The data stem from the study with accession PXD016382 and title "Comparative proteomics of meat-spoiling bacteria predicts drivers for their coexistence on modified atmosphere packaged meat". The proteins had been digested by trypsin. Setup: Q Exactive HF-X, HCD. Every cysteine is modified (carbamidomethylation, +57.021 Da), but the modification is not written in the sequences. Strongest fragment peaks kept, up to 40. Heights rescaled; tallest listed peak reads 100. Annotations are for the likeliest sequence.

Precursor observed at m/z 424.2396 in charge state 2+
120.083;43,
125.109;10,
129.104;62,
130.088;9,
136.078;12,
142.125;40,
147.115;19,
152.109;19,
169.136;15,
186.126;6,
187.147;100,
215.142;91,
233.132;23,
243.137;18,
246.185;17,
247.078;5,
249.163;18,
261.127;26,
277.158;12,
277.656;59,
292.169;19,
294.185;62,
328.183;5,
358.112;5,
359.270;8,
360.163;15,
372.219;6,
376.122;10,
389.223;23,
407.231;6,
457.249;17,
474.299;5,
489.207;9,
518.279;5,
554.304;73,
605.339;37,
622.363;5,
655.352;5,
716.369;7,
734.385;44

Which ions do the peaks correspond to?
147.115 is y1 +K, 246.185 is y2 +V, 359.270 is y3 +I, 474.299 is y4 +D, 605.339 is y5 +M, 734.385 is y6 +E, 243.137 is b2 +IE, 489.207 is b4 +MD, 129.104 is y1-H2O, 130.088 is y1-NH3, 716.369 is y6-H2O, 215.142 is a2, 358.112 is int EMD-H2O, 360.163 is int MDI, 376.122 is int EMD

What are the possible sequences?
IEMDIVK
Conf.: 99%

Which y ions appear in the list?
y1, y2, y3, y4, y5 and y6.

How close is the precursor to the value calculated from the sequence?
Error +14.8 ppm vs. calculated m/z 424.2333.